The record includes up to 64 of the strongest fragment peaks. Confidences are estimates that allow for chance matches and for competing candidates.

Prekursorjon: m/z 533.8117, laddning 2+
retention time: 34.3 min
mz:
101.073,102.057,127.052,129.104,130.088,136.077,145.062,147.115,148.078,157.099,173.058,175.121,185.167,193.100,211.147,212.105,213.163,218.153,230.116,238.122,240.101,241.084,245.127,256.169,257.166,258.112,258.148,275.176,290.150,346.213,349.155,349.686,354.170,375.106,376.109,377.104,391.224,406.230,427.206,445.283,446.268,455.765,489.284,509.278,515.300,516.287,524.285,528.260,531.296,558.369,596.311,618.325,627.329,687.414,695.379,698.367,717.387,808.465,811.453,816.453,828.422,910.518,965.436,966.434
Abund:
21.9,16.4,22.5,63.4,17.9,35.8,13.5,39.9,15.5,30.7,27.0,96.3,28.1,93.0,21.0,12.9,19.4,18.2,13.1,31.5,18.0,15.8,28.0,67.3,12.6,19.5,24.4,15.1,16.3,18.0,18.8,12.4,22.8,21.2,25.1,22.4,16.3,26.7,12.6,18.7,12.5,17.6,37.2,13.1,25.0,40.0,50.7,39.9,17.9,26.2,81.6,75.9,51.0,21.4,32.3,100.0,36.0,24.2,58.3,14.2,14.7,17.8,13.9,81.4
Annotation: 175.121 (y1) | 290.150 (y2) | 427.206 (y3) | 528.260 (y4) | 627.329 (y5) | 698.367 (y6) | 349.686 (y6++) | 811.453 (y7) | 406.230 (y7++) | 910.518 (y8) | 455.765 (y8++) | 157.099 (b2) | 256.169 (b3) | 129.104 (a2)
Best candidate: GVVLAVTHDR - almost certain, 99%
PTMs: none; Theoretical neutral mass: 1065.5931 Da; Measured neutral mass: 1065.609 Da; Stretches of unproven order: G1-V2
Likely interfering peptide: QELVSYAQK, 2+, precursor 533.29. Ions: 147.115 (y1) | 258.112 (b2) | 275.176 (y2) | 346.213 (y3) | 509.278 (y4) | 596.311 (y5) | 695.379 (y6) | 808.465 (y7)

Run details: The sample: material: bacterial cells; medium: meat simulation medium; time: exponential growth phase. The digesting enzyme was trypsin. The mass spectrometer used was Q Exactive HF-X, with HCD as the fragmentation method.